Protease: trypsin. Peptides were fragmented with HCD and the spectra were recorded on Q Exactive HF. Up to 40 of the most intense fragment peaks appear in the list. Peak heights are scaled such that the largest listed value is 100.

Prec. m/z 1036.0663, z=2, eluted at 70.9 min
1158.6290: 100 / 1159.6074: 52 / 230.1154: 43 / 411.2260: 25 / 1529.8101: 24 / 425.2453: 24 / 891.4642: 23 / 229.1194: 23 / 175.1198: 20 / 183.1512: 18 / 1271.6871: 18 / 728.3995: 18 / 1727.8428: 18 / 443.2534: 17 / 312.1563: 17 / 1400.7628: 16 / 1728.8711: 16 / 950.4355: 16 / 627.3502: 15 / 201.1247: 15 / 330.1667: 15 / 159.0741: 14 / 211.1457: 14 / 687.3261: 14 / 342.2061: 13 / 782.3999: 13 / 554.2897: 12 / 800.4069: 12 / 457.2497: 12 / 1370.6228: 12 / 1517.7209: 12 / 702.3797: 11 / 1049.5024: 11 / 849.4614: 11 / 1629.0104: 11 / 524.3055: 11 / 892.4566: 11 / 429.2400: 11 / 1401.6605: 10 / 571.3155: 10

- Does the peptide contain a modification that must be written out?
  The answer is no.

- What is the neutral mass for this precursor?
  That works out to 2070.118 Da: (m/z − 1.00728) × 2.

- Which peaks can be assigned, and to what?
  183.1512: int(LP-CO); 201.1247: a(2); 211.1457: int(LP); 229.1194: b(2); 312.1563: int(DLT-H2O); 330.1667: int(DLT); 342.2061: b(3); 411.2260: int(ELPA); 425.2453: b(4)-H2O; 429.2400: int(DLTV); 443.2534: b(4); 457.2497: y(3); 524.3055: b(5)-H2O; 627.3502: y(5); 728.3995: y(6); 782.3999: b(7)-H2O; 800.4069: b(7); 891.4642: y(7); 1158.6290: y(10); 1271.6871: y(11); 1400.7628: y(12); 1529.8101: y(13)

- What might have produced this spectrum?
  IDLTVEELPAVYTGLFYK
Probability correct: 99%